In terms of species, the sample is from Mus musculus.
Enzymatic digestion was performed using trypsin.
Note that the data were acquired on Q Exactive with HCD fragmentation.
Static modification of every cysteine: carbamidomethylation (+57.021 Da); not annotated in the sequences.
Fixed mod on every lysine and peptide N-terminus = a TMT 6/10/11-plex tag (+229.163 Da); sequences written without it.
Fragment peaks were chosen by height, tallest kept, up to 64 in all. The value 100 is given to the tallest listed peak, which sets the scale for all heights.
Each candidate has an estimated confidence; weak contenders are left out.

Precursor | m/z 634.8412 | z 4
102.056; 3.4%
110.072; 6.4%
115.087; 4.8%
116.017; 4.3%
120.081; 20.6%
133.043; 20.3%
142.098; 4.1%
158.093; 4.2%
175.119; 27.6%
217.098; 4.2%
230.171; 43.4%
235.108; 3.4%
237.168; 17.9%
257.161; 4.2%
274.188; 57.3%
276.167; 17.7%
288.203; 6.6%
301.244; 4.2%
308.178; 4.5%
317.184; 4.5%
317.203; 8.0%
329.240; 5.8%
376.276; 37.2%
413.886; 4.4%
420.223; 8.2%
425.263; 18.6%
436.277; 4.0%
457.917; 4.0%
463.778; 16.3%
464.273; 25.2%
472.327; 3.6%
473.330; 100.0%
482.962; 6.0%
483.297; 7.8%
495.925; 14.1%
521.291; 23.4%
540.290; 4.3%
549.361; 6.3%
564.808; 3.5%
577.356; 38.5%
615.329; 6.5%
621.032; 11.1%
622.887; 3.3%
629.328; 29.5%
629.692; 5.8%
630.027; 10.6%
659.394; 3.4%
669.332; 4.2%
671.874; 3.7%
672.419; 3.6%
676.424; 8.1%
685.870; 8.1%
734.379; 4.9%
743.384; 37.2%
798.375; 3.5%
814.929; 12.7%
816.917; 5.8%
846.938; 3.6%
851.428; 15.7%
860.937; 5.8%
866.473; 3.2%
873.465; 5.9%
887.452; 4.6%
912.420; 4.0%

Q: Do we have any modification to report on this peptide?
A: No, none.

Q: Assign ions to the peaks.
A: 376.276 (y1), 473.330 (y2), 237.168 (y2++), 317.184 (y3++), 317.203 (b1), 463.778 (b4++), 521.291 (b5++), 564.808 (b6++), 629.328 (b7++), 685.870 (b8++), 743.384 (b9++), 495.925 (b9+++), 816.917 (b10++), 734.379 (b9-H2O++), 851.428 (b11-H2O++), 217.098 (FS-H2O internal), 235.108 (FS internal), 102.056 (Imm-E), 110.072 (Imm-H), 120.081 (Imm-F), 133.043 (Imm-C(cam)), 230.171 (whole tag)

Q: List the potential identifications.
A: SHKDDSELDFSALCPK
Probability correct: 0.99